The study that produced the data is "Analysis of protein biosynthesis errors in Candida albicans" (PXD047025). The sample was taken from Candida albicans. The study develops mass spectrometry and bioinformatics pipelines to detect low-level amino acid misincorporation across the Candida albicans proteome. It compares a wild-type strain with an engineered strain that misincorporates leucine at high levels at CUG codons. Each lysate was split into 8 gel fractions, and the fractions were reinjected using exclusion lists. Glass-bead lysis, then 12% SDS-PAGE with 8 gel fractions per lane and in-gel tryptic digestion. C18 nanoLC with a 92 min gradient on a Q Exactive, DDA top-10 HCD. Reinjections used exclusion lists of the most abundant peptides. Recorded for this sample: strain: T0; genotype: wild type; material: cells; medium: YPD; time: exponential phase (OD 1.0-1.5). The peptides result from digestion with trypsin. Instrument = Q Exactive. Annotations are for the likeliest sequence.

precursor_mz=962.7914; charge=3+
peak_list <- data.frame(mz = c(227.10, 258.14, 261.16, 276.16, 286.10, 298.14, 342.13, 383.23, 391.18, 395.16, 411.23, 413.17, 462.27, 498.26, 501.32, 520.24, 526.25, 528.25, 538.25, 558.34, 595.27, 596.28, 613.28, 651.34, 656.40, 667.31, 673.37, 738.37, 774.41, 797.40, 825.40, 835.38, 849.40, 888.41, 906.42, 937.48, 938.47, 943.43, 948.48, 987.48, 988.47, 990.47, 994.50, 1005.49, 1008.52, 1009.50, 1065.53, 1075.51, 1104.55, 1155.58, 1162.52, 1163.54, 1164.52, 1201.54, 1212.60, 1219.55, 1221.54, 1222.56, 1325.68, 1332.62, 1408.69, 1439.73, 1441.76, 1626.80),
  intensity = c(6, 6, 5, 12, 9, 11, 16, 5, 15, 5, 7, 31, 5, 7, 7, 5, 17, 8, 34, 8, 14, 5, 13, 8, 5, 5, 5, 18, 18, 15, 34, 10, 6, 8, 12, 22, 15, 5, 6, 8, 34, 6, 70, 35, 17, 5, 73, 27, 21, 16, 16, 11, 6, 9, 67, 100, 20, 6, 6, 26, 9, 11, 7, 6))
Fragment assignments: 276.16 y2; 391.18 y3; 538.25 y4; 651.34 y5; 738.37 y6; 825.40 y7; 988.47 y8; 1075.51 y9; 1162.52 y10; 1219.55 y11; 1332.62 y12; 835.38 b8; 906.42 b9; 1005.49 b10; 1104.55 b11; 258.14 y2-H2O; 520.24 y4-H2O; 1201.54 y11-H2O; 888.41 b9-H2O; 987.48 b10-H2O; 261.16 internal FL; 395.16 internal GSSY
Peptide: GVLGYTEDAVVSTDFLGSSYSSIFDEK, very high, 99%
Matched intensity: 43%
Cleavages seen: 15 of 26
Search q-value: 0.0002
Protein: Glyceraldehyde-3-phosphate dehydrogenase (TDH3, Q5ADM7)
Position in protein: 271-297
Protein's organism: Candida albicans
Order not shown by the fragments: G1-D8, S12-F15, E26-K27